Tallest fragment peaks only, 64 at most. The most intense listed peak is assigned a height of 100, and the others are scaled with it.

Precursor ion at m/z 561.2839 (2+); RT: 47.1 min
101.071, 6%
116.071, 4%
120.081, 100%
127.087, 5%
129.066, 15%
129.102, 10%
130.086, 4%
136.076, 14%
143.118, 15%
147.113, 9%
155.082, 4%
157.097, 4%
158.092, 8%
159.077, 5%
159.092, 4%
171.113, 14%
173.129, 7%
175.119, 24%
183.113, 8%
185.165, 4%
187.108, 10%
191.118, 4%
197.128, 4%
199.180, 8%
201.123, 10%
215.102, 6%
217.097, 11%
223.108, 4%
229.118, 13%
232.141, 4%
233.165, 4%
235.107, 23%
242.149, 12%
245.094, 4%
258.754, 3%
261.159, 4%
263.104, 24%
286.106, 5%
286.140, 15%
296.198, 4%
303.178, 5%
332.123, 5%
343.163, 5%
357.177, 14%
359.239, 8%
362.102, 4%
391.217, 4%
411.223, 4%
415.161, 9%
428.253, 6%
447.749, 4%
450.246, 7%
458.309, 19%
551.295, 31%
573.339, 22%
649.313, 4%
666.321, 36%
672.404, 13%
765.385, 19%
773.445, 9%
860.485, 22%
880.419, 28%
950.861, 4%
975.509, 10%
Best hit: AGLDVDTFAGR, probability 99%
Modified residues: none
Precursor error: +1.7 ppm
Matched intensity: 54%
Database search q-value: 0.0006
Order not shown by the fragments: A1-G2
Peak labels: 101.071 a2, 120.081 F immonium, 129.066 b2, 143.118 int. GL-28, 158.092 y1-17, 171.113 int. GL, 175.119 y1, 187.108 int. DV-28, 201.123 int. LD-28, 215.102 int. DV, 229.118 int. LD, 232.141 y2, 242.149 b3, 286.140 int. GLD, 303.178 y3, 357.177 b4, 450.246 y4, 551.295 y5, 666.321 y6, 765.385 y7, 880.419 y8

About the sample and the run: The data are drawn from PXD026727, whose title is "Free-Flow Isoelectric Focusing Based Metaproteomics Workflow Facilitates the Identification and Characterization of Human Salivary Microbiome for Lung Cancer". Protein digestion was performed with trypsin. Which instrument and fragmentation? Q Exactive Plus and HCD.